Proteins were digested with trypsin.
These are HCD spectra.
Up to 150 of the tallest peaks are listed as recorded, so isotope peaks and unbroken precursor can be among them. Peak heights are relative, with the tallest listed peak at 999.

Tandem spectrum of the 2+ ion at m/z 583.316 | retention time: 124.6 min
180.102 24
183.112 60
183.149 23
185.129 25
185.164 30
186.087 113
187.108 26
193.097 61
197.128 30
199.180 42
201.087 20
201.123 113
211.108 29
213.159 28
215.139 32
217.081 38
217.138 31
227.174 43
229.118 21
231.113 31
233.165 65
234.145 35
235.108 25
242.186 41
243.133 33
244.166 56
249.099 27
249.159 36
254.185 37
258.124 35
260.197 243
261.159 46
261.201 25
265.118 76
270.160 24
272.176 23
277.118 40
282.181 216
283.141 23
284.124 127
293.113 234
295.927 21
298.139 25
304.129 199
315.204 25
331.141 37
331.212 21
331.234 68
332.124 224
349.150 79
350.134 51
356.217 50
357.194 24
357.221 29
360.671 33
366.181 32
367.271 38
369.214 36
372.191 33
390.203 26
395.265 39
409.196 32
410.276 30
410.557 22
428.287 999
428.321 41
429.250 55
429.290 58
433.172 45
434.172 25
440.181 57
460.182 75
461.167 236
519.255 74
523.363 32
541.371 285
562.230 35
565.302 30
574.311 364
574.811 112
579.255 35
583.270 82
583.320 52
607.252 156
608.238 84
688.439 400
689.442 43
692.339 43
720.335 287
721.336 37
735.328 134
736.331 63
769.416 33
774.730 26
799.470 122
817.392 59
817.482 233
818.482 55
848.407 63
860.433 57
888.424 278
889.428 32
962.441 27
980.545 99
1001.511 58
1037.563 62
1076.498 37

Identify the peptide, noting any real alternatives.
1) QGYEFLPAIK, probability 99%

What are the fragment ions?
int. AI	185.13
b2	186.09
int. FL-CO	233.17
y2-H2O	242.19
y2	260.20
int. FL	261.16
y2 iso1	261.20
int. YE-CO	265.12
int. EF	277.12
int. LPA	282.18
int. YE	293.11
b3-H2O	331.14
y3	331.23
b3-NH3	332.12
b3	349.15
int. GYE	350.13
int. EFL-H2O	372.19
int. EFL	390.20
int. LPAI	395.27
y4-H2O	410.28
y4	428.29
int. FLPA	429.25
y4 iso1	429.29
int. YEF	440.18
b4-H2O	460.18
b4-NH3	461.17
y5	541.37
prec-H2O++	574.31
prec-H2O++ iso1	574.81
prec++	583.32
b5-H2O	607.25
b5-NH3	608.24
y6	688.44
y6 iso1	689.44
b6-H2O	720.34
b6-H2O iso1	721.34
y7-H2O	799.47
b7-H2O	817.39
y7	817.48
y7 iso1	818.48
b8-H2O	888.42
b8-H2O iso1	889.43
y8	980.55
b9-H2O	1001.51
y9	1037.56